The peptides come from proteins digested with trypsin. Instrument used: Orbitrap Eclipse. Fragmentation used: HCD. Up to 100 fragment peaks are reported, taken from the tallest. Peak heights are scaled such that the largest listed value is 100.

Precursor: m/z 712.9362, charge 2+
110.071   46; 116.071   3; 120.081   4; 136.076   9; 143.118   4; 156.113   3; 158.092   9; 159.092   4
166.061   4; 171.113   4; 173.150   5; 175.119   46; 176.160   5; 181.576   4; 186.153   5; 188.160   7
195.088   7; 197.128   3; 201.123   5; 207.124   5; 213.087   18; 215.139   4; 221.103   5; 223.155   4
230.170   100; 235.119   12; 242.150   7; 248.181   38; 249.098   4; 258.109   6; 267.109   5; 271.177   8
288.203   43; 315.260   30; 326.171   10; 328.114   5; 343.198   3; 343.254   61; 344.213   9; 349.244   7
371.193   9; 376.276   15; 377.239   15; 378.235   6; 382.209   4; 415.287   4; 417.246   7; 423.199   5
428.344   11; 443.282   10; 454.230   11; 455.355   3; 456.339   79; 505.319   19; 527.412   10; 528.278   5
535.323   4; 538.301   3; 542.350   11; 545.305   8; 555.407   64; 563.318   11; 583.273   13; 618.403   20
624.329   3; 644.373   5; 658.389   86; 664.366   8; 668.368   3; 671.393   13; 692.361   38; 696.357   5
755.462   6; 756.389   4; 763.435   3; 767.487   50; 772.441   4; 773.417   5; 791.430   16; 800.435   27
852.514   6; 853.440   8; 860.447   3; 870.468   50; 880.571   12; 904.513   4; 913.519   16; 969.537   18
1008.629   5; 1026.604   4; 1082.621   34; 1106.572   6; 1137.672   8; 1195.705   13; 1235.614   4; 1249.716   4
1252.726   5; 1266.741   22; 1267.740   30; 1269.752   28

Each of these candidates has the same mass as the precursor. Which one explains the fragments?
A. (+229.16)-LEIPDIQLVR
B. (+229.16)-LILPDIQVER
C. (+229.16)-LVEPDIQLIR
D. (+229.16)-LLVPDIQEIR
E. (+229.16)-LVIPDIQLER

Candidate D.

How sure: very strong, 99%
Peaks accounted for:
158.092 y1-NH3
175.119 y1
197.128 internal VP
213.087 internal PD
230.170 cleaved tag
242.150 internal IQ
258.109 internal QE
271.177 y2-NH3
288.203 y2
315.260 a1
326.171 internal PDI
343.254 b1
371.193 internal IQE
417.246 y3
428.344 a2
454.230 internal PDIQ
456.339 b2
527.412 a3
528.278 y4-NH3
545.305 y4
555.407 b3
583.273 internal PDIQE
658.389 y5
696.357 internal PDIQEI
756.389 y6-NH3
767.487 b5
773.417 y6
853.440 y7-NH3
870.468 y7
880.571 b6
969.537 y8
1008.629 b7
1082.621 y9
1137.672 b8
Apparently also in the isolation window: (+229.16)-NVVEELLSGNPHIEK(+229.16), charge 3, m/z 712.74; its peaks: y1 376.276, b2 443.282, y2 505.319, b3 542.350, y3 618.403, b4 671.393, y4 755.462, b5 800.435, y5 852.514, b6 913.519, b7 1026.604